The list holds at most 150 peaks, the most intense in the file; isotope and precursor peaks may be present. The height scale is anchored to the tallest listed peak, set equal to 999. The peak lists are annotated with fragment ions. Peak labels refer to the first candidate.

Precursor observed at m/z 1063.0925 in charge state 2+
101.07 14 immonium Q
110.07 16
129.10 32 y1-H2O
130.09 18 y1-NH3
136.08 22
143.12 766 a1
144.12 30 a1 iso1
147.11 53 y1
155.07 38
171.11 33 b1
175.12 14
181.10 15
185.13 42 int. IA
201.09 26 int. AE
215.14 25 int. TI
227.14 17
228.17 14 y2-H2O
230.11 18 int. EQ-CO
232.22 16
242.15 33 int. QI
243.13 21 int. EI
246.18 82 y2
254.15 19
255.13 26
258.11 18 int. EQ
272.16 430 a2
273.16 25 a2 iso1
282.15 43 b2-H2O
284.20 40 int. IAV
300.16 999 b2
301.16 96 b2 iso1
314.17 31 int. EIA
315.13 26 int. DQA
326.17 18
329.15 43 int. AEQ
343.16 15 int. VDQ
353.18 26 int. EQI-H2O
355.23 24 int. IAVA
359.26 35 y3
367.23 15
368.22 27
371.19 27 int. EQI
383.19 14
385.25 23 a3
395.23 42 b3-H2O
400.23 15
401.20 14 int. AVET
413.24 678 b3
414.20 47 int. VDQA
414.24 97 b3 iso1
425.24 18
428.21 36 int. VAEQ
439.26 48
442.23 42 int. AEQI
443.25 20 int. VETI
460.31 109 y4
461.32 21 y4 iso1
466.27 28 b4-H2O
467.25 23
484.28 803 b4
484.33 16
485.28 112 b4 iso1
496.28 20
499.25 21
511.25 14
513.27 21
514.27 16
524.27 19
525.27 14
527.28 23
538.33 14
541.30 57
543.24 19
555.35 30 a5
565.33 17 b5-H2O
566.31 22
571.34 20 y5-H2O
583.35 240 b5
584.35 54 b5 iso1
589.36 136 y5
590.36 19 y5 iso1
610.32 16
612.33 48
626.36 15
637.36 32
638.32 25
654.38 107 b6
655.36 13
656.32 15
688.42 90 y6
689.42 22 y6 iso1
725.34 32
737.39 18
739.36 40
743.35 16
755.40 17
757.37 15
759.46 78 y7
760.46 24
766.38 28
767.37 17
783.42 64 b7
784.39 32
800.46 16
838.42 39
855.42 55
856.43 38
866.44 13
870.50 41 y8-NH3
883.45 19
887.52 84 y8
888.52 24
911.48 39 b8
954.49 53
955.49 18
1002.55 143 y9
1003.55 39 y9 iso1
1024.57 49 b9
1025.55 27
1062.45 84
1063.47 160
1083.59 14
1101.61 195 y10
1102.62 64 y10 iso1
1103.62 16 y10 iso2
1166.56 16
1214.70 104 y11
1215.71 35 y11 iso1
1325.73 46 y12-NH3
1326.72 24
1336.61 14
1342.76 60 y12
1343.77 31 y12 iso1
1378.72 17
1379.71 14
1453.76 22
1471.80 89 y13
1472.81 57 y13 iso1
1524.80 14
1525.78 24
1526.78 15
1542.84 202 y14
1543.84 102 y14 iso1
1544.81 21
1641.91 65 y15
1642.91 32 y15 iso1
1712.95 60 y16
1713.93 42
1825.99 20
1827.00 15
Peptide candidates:
1. [Carbamidomethyl]-LEIAVAEQIVDQAVETIVK (likely)
2. LE[Carbamidomethyl]IAVAEQIVDQAVETIVK (unlikely)
The doubt is over which residue is modified.

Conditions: The sample originates from Methylomonas sp. Proteins were digested with trypsin. MS2 spectra: HCD, acquired on Q Exactive Plus.